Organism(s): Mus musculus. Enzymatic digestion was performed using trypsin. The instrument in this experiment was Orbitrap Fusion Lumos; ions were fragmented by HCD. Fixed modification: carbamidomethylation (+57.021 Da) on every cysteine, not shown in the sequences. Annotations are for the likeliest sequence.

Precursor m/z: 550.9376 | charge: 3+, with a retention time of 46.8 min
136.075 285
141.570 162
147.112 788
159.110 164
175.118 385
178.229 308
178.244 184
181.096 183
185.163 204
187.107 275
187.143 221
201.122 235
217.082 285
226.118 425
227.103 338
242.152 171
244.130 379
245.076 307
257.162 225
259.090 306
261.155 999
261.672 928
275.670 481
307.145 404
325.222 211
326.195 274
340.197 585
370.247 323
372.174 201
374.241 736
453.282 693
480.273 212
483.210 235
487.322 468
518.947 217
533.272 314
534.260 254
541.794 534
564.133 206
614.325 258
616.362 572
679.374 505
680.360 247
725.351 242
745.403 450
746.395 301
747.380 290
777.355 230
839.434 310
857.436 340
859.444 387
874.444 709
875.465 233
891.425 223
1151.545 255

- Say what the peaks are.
  147.112: y1, 261.155: y2, 374.241: y3, 487.322: y4, 616.362: y5, 745.403: y6, 874.444: y7, 257.162: b3, 370.247: b4, 777.355: b7, 244.130: y2-NH3, 857.436: y7-NH3, 453.282: b5-H3PO4, 275.670: b6-H3PO4++, 679.374: b7-H3PO4, 340.197: b7-H3PO4++, 227.103: int. PE, 259.090: int. EE, 372.174: int. EEI

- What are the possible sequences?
  GAKLT[Phospho]PEEEEILNK (confidence 99%)